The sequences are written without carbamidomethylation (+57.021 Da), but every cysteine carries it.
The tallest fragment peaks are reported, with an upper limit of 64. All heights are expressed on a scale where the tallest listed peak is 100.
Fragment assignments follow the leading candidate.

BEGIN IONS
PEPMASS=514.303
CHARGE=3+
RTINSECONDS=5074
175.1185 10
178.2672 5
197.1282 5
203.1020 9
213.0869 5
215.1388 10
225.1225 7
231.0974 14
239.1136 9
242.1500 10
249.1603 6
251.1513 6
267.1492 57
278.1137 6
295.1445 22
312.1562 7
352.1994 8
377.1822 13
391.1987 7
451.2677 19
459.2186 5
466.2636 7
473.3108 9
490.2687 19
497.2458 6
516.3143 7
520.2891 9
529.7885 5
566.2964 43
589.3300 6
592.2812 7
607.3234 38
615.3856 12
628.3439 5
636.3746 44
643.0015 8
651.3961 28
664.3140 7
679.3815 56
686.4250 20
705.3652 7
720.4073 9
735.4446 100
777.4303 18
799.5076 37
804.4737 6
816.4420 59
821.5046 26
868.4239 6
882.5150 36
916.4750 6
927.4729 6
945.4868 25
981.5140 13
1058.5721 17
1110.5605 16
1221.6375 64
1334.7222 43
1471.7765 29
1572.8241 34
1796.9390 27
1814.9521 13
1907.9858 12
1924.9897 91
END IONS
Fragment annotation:
175.12,y1 +R
520.29,y4 +FTP
607.32,y5 +S
720.41,y6 +I
777.43,y7 +G
651.40,b6
821.50,b8 +LG
804.47,b8-NH3
Candidate: RLPIGNLGISFTPR, 90%
Molecular formula: C70H117N21O18
Monoisotopic mass: 1539.8885 Da
Matched intensity: 11%
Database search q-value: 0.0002
Precursor neutral mass: 1539.887 Da
Residues whose order the peaks leave open: R1-N6, F11-P13
Likely interfering peptide: LQEITHIYLEHLDIYR (4+), giving b2 242.15, y3 451.27, y4 566.30, y5 679.38, y6 816.44, y7 945.49, y8 1058.57, y9 1221.64, y10 1334.72, y11 1471.78, y12 1572.82, y14 1814.95

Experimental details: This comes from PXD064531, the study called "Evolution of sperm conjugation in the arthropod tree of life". Recorded for this sample: organism: Cuerna striata; material: spermatostyles (pooled from several males); extract: SDS-PAGE gel slice, in-gel tryptic digest; fraction: gel slice 3. Cleavage enzyme: trypsin. For these measurements the instrument was Orbitrap Fusion Lumos.